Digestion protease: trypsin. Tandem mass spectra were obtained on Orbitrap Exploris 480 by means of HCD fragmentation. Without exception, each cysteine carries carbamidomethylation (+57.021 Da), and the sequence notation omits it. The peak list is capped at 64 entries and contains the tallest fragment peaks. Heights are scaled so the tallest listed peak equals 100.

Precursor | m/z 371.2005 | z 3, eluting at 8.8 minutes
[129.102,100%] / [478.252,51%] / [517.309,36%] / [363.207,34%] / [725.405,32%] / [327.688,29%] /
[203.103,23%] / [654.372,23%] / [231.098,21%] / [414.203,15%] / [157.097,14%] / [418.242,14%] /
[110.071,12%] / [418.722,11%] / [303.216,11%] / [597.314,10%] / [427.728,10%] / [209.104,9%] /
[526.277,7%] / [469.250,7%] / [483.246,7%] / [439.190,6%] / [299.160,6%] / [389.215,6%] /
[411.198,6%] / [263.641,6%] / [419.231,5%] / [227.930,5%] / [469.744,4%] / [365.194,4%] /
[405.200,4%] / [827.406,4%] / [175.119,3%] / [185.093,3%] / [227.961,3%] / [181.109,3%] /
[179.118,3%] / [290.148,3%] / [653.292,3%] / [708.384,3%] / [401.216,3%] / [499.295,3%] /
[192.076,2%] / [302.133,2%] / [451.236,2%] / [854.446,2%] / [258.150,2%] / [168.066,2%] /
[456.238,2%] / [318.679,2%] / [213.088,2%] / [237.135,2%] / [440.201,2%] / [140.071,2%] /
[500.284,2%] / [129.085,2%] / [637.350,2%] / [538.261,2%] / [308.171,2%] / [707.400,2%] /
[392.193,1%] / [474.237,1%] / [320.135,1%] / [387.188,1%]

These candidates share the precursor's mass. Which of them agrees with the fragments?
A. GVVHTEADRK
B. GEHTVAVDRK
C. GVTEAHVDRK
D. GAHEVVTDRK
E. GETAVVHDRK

Option C. How many b and y ions does each candidate match? 6 for A, 5 for B, 13 for C, 4 for D and 6 for E.

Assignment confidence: firm, 99%
Annotated peaks: immonium H (110.071), a2 (129.102), b2 (157.097), int AH-CO (181.109), int TE-CO (203.103), int AH (209.104), int TE-H2O (213.088), int TE (231.098), int HV (237.135), int TEA (302.133), y2 (303.216), int AHV (308.171), y5-H2O²⁺ (318.679), y5²⁺ (327.688), y6²⁺ (363.207), p-H2O³⁺ (365.194), b4 (387.188), y3-NH3 (401.216), y3 (418.242), y7-H2O²⁺ (418.722), y7²⁺ (427.728), y8-H2O²⁺ (469.250), b9-H2O²⁺ (474.237), y8²⁺ (478.252), b9²⁺ (483.246), y4-H2O (499.295), y4-NH3 (500.284), y4 (517.309), y5 (654.372), y6-H2O (707.400), y6-NH3 (708.384), y6 (725.405), y7 (854.446)